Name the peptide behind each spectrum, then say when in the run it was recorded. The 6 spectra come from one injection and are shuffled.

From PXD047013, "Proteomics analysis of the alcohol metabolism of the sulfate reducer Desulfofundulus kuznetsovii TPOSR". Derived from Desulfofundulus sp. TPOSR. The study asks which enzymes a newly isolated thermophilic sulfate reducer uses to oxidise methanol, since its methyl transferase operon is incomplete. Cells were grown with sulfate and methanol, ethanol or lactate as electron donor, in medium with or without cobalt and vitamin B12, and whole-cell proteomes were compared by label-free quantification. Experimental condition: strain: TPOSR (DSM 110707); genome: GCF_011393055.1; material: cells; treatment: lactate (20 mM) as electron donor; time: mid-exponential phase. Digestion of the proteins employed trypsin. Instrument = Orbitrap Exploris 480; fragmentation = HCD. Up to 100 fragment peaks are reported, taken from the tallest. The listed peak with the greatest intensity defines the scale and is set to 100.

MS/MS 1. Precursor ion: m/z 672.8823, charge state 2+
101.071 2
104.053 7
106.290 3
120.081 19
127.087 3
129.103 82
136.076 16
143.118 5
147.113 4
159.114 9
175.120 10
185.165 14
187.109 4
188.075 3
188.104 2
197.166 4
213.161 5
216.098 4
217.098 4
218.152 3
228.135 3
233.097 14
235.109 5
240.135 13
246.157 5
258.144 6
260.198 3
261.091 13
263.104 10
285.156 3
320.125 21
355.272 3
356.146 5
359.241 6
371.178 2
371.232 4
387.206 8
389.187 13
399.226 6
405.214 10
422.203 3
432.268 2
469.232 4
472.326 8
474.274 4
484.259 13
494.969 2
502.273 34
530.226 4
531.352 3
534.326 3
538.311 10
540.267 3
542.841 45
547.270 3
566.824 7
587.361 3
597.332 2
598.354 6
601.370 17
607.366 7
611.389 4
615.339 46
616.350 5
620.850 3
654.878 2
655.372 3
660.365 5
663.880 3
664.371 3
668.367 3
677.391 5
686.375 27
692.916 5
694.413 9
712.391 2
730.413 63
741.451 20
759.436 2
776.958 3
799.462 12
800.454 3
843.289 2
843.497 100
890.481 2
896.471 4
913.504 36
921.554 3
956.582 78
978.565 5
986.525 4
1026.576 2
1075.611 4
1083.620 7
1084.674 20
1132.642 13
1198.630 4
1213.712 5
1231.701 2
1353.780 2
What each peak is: y1 at 175.120 | y2 at 246.157 | y3 at 359.241 | y4 at 472.326 | y5 at 601.370 | y6 at 730.413 | y7 at 843.497 | y8 at 956.582 | y9 at 1084.674 | y9^2 at 542.841 | y10 at 1213.712 | y10^2 at 607.366 | b2 at 261.091 | b3 at 389.187 | b4 at 502.273 | b8 at 986.525 | y9-17^2 at 534.326 | y10-18^2 at 598.354 | b3-18 at 371.178 | b4-18 at 484.259 | a2 at 233.097 | a4 at 474.274 | precursor-18^2 at 663.880 | precursor-17^2 at 664.371 | int EK-18 at 240.135 | int EK at 258.144 | int KLI at 355.272 | int EKL at 371.232 | imm(M) at 104.053
Ranking:
1) MEKLIEEIIAR: 0.99
Probable second peptide in the scan: IVGPGNLYVTLAK (2+, m/z 672.90): y1 at 147.113 | b2 at 213.161 | y2 at 218.152 | y5 at 531.352 | y6 at 694.413 | y9 at 978.565 | y11 at 1132.642
Recorded at 32.3 min

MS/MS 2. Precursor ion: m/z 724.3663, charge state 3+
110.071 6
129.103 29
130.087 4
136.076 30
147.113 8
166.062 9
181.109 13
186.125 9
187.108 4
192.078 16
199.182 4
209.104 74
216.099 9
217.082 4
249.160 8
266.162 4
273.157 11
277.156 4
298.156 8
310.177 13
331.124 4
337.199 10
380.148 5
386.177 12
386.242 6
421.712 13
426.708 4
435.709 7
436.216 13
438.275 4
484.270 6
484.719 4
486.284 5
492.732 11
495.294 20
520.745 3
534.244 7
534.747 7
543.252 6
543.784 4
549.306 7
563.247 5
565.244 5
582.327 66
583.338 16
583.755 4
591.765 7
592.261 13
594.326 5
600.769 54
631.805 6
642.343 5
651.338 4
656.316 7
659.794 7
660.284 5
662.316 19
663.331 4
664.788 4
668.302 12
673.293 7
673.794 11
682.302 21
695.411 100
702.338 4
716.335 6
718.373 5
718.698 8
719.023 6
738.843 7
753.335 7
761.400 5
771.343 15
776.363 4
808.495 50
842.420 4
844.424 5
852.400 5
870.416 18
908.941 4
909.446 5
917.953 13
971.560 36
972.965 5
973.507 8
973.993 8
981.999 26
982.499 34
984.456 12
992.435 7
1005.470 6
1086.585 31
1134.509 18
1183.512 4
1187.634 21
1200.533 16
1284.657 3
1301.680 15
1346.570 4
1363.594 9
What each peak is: y1 at 147.113 | y2 at 310.177 | y3 at 438.275 | y4 at 495.294 | y5 at 582.327 | y6 at 695.411 | y7 at 808.495 | y8 at 971.560 | y8^2 at 486.284 | y9 at 1086.585 | y10 at 1187.634 | y10^2 at 594.326 | y11 at 1301.680 | y11^2 at 651.338 | y16^2 at 917.953 | y17^2 at 981.999 | b2 at 209.104 | b3 at 337.199 | b4 at 484.270 | b6 at 656.316 | b7 at 771.343 | b7^2 at 386.177 | b8 at 870.416 | b8^2 at 435.709 | b9 at 984.456 | b9^2 at 492.732 | b10^2 at 543.252 | b11 at 1200.533 | b11^2 at 600.769 | b12 at 1363.594 | b12^2 at 682.302 | b13^2 at 738.843 | y1-18 at 129.103 | y1-17 at 130.087 | y11-17 at 1284.657 | y11-18^2 at 642.343 | y16-18^2 at 908.941 | b7-18 at 753.335 | b8-18 at 852.400 | b8-18^2 at 426.708 | b10-17^2 at 534.747 | b11-17 at 1183.512 | b11-18^2 at 591.765 | b11-17^2 at 592.261 | b12-17 at 1346.570 | b12-18^2 at 673.293 | b12-17^2 at 673.794 | a2 at 181.109 | a8 at 842.420 | int GK at 186.125 | int NT at 216.099 | int TD at 217.082 | int YI-28 at 249.160 | int HK at 266.162 | int SGK at 273.157 | int YI at 277.156 | int NTD at 331.124 | int TDY at 380.148 | int ISGK at 386.242 | imm(H) at 110.071 | imm(Y) at 136.076 | y16-18^2+i at 909.446 | y17^2+i at 982.499
Ranking:
1) AHKFGDDVNTDYIISGKYK: 0.99
Recorded at 21.8 min

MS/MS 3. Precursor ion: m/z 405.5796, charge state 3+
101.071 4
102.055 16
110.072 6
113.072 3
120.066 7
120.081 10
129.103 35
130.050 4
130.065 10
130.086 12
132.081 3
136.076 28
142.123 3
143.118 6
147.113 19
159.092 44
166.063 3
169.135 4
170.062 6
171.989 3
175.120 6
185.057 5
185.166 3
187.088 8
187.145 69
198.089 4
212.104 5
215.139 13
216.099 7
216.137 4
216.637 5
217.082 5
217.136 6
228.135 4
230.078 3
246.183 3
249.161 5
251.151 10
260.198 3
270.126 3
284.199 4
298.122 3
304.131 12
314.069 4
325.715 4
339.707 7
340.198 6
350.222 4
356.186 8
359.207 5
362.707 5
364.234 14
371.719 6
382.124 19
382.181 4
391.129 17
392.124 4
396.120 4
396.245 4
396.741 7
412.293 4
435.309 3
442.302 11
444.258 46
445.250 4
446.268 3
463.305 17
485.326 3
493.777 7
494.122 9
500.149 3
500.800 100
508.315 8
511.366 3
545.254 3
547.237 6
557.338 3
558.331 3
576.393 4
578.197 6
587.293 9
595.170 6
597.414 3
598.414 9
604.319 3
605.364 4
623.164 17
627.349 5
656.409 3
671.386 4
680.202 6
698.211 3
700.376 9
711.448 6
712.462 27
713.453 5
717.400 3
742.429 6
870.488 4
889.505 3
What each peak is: y1 at 175.120 | y3^2 at 216.637 | y5 at 604.319 | y6 at 717.400 | y6^2 at 359.207 | y8^2 at 444.258 | y9^2 at 500.800 | y10^2 at 557.338 | b2 at 215.139 | y5-17 at 587.293 | y6-17 at 700.376 | y8-17 at 870.488 | a2 at 187.145 | int IIG at 284.199
Ranking:
1) TIIGIIGDRTR: 0.99
Recorded at 24.4 min

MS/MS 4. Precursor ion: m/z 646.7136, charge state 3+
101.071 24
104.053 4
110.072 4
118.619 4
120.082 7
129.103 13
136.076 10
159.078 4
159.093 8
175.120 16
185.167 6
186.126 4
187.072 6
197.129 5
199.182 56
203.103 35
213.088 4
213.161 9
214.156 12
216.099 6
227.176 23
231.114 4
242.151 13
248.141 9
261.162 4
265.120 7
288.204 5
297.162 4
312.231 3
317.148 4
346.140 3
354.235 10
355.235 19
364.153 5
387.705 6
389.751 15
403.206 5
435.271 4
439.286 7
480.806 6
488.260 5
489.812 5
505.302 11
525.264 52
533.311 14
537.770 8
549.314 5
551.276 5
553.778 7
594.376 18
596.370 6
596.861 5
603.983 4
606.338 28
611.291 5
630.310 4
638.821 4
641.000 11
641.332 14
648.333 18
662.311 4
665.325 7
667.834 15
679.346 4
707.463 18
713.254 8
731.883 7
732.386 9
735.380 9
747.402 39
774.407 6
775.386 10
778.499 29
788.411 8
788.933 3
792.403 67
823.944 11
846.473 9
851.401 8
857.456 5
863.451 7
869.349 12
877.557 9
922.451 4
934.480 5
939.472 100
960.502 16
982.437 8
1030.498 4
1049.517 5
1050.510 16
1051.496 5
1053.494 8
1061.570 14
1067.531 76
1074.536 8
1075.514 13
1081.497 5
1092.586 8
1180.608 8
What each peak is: y1 at 175.120 | y5 at 533.311 | y6 at 648.333 | y7 at 747.402 | y8 at 846.473 | y9 at 960.502 | y10 at 1061.570 | b6 at 594.376 | b7 at 707.463 | b7^2 at 354.235 | b8 at 778.499 | b8^2 at 389.751 | b9 at 877.557 | b9^2 at 439.286 | b10^2 at 489.812 | b12^2 at 596.370 | b10-18^2 at 480.806 | int LGA at 242.151
Ranking:
1) RLGAPVLAVTNVVDSSIAR: 0.99
Recorded at 34.2 min

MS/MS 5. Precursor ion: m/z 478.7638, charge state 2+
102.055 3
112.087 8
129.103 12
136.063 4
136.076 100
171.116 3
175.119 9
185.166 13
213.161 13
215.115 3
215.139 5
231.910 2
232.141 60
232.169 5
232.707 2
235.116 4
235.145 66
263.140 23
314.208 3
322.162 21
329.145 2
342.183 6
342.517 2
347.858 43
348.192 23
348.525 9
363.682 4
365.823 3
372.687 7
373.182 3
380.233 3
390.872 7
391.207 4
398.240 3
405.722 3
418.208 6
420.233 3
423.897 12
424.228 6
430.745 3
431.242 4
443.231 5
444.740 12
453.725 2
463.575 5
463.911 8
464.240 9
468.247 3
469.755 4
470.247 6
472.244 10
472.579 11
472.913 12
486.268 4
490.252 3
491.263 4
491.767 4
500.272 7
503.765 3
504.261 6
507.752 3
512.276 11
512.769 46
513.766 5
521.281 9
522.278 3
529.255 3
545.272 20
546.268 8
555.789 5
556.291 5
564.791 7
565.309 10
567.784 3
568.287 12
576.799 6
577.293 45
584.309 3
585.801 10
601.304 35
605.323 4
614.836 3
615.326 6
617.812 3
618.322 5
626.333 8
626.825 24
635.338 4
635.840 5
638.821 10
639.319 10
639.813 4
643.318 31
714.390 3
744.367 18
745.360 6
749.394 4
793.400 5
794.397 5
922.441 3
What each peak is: y1 at 175.119 | y2 at 232.141 | y4 at 418.208 | y5 at 546.268 | y6 at 643.318 | y6^2 at 322.162 | y7 at 744.367 | y7^2 at 372.687 | b2 at 213.161 | b3 at 314.208 | y2-17 at 215.115 | y7-18^2 at 363.682 | a2 at 185.166 | precursor-18^2 at 469.755 | precursor-17^2 at 470.247 | imm(E) at 102.055 | imm(R-17) at 112.087
Ranking:
1) VLTPQGEGR: 0.99
Recorded at 10.9 min

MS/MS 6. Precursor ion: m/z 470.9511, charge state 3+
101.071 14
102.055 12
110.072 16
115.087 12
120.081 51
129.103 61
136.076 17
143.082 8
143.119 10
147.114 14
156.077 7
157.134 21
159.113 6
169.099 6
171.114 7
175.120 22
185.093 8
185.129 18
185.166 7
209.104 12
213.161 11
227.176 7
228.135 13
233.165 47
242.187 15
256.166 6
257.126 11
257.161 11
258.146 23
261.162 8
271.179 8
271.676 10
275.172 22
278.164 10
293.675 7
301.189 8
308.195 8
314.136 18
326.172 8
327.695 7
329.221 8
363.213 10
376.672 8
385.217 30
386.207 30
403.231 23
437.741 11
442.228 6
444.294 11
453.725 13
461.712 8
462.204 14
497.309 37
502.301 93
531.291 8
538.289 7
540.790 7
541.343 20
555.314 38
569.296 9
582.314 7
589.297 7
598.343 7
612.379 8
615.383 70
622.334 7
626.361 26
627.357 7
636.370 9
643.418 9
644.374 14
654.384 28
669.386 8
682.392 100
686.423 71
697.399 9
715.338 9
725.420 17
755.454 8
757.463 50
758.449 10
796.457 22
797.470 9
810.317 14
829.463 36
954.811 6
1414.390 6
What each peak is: y1 at 147.114 | y2 at 275.172 | y3 at 403.231 | y4 at 502.301 | y5 at 615.383 | y5^2 at 308.195 | y6 at 686.423 | y7 at 757.463 | b2 at 242.187 | b3 at 329.221 | b5 at 555.314 | b5^2 at 278.164 | b6 at 654.384 | b6^2 at 327.695 | b7 at 725.420 | b7^2 at 363.213 | b8 at 796.457 | y1-18 at 129.103 | y2-18 at 257.161 | y2-17 at 258.146 | y3-18 at 385.217 | y3-17 at 386.207 | b5-17 at 538.289 | b6-18 at 636.370 | int AAL at 256.166 | int SPE at 314.136 | int PEV at 326.172 | int KSPE at 442.228 | imm(Q) at 101.071 | imm(E) at 102.055
Ranking:
1) LKSPEVAALVQQK: 0.99
Recorded at 20.8 min